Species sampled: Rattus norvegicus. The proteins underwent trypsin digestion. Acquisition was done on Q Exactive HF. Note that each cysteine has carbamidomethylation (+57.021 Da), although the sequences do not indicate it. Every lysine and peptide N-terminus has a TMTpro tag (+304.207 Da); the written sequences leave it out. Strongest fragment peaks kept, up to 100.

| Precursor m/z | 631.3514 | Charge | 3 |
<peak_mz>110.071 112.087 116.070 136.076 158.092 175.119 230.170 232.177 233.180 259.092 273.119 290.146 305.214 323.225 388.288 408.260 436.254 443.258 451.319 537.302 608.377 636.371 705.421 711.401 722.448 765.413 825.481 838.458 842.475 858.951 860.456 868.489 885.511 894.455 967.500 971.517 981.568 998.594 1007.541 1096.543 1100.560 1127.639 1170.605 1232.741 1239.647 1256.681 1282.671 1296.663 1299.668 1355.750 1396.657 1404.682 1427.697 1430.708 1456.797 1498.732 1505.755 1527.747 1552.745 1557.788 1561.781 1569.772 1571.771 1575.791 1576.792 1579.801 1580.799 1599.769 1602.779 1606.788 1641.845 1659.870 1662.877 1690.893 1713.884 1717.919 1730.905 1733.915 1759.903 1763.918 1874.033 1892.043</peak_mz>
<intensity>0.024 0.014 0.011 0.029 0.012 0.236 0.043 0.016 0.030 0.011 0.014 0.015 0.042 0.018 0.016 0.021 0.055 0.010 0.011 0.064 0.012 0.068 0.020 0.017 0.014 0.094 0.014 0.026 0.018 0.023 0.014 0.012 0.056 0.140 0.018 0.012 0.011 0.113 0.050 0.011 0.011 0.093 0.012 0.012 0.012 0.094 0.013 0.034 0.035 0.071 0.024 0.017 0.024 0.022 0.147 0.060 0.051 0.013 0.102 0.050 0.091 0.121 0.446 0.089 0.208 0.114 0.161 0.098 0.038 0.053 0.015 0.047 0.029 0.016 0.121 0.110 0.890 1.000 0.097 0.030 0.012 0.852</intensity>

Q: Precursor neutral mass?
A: First m/z − 1.00728, then × 3: 1891.032 Da.

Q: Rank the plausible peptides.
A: MTVEEIYKDR - 99%

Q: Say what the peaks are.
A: immonium R-NH3 (112.087) | immonium Y (136.076) | y1-NH3 (158.092) | y1 (175.119) | y2-NH3 (273.119) | y2 (290.146) | tag ion (305.214) | a1 (408.260) | b1 (436.254) | y4^2 (443.258) | b2 (537.302) | a3 (608.377) | b3 (636.371) | y3-NH3 (705.421) | internal YKD (711.401) | y3 (722.448) | b4 (765.413) | y4-NH3 (868.489) | y4 (885.511) | b5 (894.455) | y5-NH3 (981.568) | y5 (998.594) | b6 (1007.541) | y6 (1127.639) | b7 (1170.605) | y7-NH3 (1239.647) | y7 (1256.681) | y8 (1355.750) | y9 (1456.797) | b9 (1717.919) | parent (1892.043)